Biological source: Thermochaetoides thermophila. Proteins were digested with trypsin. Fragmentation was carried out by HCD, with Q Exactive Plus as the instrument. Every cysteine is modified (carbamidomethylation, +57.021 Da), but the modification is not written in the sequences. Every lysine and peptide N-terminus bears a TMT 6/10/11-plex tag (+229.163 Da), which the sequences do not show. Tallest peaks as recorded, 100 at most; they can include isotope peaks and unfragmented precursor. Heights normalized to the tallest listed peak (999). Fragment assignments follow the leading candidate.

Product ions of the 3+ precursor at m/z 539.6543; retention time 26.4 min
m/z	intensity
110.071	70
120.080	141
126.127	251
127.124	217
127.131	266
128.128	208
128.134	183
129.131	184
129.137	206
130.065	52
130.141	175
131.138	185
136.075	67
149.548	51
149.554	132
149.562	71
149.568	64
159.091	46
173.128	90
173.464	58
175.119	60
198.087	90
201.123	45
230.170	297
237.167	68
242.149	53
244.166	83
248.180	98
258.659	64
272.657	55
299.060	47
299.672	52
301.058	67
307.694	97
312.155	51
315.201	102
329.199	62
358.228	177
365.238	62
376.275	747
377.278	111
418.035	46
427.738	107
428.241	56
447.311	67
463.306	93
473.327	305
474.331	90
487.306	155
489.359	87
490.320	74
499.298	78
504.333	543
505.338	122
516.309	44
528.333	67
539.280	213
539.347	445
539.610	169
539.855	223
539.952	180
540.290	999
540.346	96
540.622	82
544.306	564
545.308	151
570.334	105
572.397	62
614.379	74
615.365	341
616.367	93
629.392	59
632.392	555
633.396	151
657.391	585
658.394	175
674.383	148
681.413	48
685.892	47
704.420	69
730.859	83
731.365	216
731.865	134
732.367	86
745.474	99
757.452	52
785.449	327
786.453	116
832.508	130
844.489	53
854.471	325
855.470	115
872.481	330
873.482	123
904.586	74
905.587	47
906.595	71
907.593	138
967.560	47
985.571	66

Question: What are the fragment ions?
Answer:
ion	m/z
y1	376.275
b3	657.391
b2	544.306
y3	632.392
y2	504.333
y3-17	615.365
b5	872.481
b4	785.449
b5-18	854.471
whole tag	230.170
reporter	127.131
reporter	126.127
reporter	127.124
reporter	128.128
reporter	129.137
reporter	131.138
reporter	129.131
reporter	128.134
b1	358.228
b3 isotope	658.394
reporter	130.141
y2-17	487.306
y3 isotope	633.396
b2 isotope	545.308
y5	832.508
b5 isotope	873.482
y2 isotope	505.338
b4 isotope	786.453
b5-18 isotope	855.470
y1 isotope	377.278
y4	745.474
y3-17 isotope	616.367
int(SL-28)	173.128
y3-18	614.379
b6	985.571
a3	629.392
int(LQ)	242.149
a5	844.489
a4	757.452
b6-18	967.560
immonium W	159.091
int(SL)	201.123
a2	516.309

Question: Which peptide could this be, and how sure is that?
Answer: QWLQSLQQK
Est. probability: 99%
Lower-ranked matches: n/a

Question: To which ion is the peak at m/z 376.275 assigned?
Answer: The peak at m/z 376.275 is assigned to y1, which represents the last residue (K), charge 1+.

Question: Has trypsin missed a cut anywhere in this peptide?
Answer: Count: 0.

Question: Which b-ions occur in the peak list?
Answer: b1, b2, b3, b4, b5 and b6.